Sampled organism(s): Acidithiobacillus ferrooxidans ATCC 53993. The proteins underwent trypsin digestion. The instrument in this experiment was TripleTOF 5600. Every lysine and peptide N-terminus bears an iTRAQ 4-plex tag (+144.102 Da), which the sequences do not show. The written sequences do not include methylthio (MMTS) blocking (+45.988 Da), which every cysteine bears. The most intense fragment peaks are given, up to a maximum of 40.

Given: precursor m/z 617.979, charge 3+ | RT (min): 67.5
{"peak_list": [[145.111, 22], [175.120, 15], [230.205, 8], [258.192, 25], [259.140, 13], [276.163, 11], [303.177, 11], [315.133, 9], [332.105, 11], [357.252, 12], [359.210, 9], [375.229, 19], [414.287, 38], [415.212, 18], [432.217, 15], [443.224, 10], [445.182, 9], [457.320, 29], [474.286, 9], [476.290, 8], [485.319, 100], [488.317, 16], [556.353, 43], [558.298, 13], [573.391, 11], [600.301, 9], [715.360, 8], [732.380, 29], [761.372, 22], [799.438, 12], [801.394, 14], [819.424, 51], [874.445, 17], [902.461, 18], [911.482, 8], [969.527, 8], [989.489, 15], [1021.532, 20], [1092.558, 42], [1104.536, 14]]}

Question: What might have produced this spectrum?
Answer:
1) LVGAAQDSM[+15.9949]SDEIVTR 99%

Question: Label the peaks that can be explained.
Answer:
y1: 175.120
b1: 258.192
y2-NH3: 259.140
y2: 276.163
internal-SDE: 332.105
y3: 375.229
b3: 414.287
a4: 457.320
b4: 485.319
y4: 488.317
b5: 556.353
y6-NH3: 715.360
y6: 732.380
b7: 799.438
y7-H2O: 801.394
y7: 819.424
y9-CH4SO: 989.489

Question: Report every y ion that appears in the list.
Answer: y1, y2, y3, y4, y6 and y7.

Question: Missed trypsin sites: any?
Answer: Count: 0.

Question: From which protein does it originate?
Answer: DUF1641 domain-containing protein (DN052_09355, A0A2W1K283), residues 99 to 114.

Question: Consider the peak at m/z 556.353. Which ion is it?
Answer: At m/z 556.353 the ion is b5, which denotes the first 5 residues (LVGAA), charge 1+.